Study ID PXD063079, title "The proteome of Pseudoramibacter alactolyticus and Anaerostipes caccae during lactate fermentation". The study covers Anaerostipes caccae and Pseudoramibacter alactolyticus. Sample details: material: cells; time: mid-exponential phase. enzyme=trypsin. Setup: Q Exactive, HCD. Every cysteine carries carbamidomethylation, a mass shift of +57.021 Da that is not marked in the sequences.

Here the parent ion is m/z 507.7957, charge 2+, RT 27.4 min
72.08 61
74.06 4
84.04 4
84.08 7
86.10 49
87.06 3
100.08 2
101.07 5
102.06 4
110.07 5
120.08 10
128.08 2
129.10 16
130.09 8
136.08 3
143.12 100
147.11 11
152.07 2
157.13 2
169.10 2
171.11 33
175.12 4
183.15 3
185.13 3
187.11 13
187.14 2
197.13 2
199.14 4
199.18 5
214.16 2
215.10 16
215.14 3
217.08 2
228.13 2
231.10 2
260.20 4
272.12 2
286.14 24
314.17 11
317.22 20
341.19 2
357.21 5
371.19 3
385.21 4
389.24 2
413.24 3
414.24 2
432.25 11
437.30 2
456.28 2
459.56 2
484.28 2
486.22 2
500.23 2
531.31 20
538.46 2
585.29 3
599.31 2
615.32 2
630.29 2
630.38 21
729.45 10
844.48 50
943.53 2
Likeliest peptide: AVDVVVDGLK
Match probability: 0.99
Modifications: none | Error: +1.1 ppm | Explained intensity: 84% | Bond coverage: 8 of 9 | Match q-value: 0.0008 | Protein: Chaperonin GroEL (groL, E6MF26) | Location: 122-131 | Taxon: Pseudoramibacter alactolyticus | Precursor neutral mass: 1013.577 Da | Stretches of unproven order: A1-V2
Ion assignments: immonium V at 72.08, immonium K-NH3 at 84.08, immonium L/I at 86.10, y1-H2O at 129.10, y1-NH3 at 130.09, a2 at 143.12, y1 at 147.11, b2 at 171.11, internal VD-CO at 187.11, internal VV at 199.14, internal VD at 215.10, y2 at 260.20, internal VDG at 272.12, b3 at 286.14, internal VDV at 314.17, y3 at 317.22, a4 at 357.21, internal VVDG at 371.19, b4 at 385.21, internal VDVV at 413.24, y4-H2O at 414.24, y4 at 432.25, a5 at 456.28, b5 at 484.28, y5 at 531.31, y6 at 630.38, y7 at 729.45, y8 at 844.48